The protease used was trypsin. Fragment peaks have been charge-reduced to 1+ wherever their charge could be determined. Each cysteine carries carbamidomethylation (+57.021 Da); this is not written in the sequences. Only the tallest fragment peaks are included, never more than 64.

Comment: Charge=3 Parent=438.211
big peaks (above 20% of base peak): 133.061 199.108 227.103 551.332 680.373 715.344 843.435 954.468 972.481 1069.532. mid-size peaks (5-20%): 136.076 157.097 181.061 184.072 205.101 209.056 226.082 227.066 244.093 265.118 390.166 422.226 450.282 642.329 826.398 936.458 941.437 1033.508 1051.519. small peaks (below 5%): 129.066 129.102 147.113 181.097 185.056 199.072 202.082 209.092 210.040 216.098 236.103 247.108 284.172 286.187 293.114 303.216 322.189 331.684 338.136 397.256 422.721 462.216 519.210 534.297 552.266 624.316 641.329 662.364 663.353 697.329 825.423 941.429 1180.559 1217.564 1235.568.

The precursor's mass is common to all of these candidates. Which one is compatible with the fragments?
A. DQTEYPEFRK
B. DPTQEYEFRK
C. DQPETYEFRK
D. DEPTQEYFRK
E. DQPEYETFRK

Best fit: E
Series b and y, matched ions: 5 for A, 3 for B, 8 for C, 3 for D and 10 for E.

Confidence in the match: 0.99
Peak labels: 843.435 is y6, 972.481 is y7, 1069.532 is y8, 199.108 is internal PE-CO, 954.468 is y7-H2O, 227.103 is internal PE, 680.373 is y5, 551.332 is y4, 244.093 is b2, 227.066 is b2-NH3, 422.226 is y6^2+, 450.282 is y3, 226.082 is b2-H2O, 136.076 is Imm-Y, 390.166 is internal PEY, 265.118 is internal EY-CO, 1051.519 is y8-H2O, 1180.559 is y9-NH3, 293.114 is internal EY, 663.353 is y5-NH3, 519.210 is internal PEYE, 825.423 is y6-H2O, 216.098 is a2, 303.216 is y2, 147.113 is y1, 662.364 is y5-H2O, 331.684 is y5-H2O^2+, 129.102 is y1-H2O, 286.187 is y2-NH3, 209.092 is internal PE-H2O